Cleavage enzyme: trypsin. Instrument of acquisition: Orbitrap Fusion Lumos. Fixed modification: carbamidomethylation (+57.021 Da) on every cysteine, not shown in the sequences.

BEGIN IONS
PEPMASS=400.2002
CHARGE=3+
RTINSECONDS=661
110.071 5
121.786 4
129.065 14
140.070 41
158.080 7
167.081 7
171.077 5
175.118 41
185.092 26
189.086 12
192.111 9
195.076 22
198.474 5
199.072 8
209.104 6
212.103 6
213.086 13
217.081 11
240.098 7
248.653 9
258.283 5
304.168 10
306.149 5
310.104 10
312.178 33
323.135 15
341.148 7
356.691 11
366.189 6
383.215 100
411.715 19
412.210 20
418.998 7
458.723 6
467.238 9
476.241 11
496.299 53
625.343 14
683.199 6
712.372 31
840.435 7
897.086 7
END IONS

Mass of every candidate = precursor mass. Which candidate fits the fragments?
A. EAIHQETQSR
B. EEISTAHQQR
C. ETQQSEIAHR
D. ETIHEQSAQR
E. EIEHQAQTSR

The answer is C, ETQQSEIAHR. A count of matched b and y ions gives 1 for A, 1 for B, 10 for C, 1 for D and 1 for E.

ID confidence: firm, 99%
Annotated peaks:
175.12 → y1+
312.18 → y2+
383.22 → y3+
192.11 → y3++
496.30 → y4+
248.65 → y4++
625.34 → y5+
712.37 → y6+
356.69 → y6++
840.44 → y7+
366.19 → y3-NH3+
304.17 → y5-H2O++
411.72 → y7-H2O++
412.21 → y7-NH3++
476.24 → y8-NH3++
213.09 → b2-H2O+
341.15 → b3-H2O+
189.09 → internal-SE-CO
199.07 → internal-SE-H2O
209.10 → internal-AH
217.08 → internal-SE
110.07 → immonium H